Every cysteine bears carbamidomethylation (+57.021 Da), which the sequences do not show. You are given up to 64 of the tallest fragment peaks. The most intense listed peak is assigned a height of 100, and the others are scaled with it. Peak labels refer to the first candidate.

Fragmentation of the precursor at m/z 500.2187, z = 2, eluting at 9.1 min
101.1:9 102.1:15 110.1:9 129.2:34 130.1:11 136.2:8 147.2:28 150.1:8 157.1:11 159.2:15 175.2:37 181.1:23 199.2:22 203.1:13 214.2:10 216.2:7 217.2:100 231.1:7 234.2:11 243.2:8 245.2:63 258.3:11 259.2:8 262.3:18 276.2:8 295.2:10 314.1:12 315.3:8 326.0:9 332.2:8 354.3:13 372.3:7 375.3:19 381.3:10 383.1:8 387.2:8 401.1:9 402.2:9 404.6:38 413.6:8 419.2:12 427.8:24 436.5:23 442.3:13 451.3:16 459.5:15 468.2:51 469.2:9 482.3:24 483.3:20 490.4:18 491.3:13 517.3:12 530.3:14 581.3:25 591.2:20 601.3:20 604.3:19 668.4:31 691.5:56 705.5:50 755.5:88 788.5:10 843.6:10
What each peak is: 217.2: a2 | 755.5: y7 | 245.2: b2 | 468.2: y4 | 129.2: y1-H2O | 668.4: y6 | 147.2: y1 | 581.3: y5 | 601.3: b6-H2O | 451.3: y4-NH3 | 314.1: b3-H2O | 419.2: b4 | 234.2: y2 | 381.3: y3 | 469.2: y4 isotope | 401.1: b4-H2O | 332.2: b3 | 216.2: y2-H2O
Ranking:
1. DESSLSM(ox)SK - confident
Mods: oxidation on M7; Molecular formula: C38H66N10O19S; Theoretical neutral mass: 998.4226 Da; Matched intensity: 42%; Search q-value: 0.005; From protein: Oxysterol-binding protein-related protein 8 (OSBPL8, Q9BZF1); Organism: Homo sapiens

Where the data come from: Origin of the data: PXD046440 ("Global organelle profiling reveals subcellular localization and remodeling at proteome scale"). The study's record names Homo sapiens and Human coronavirus OC43. The sample: strain: HEK293; material: cells. Cleaved with trypsin. How were the spectra acquired? On Orbitrap Fusion Lumos, using HCD. Low-resolution MS/MS; allow 0.5 m/z on fragment masses.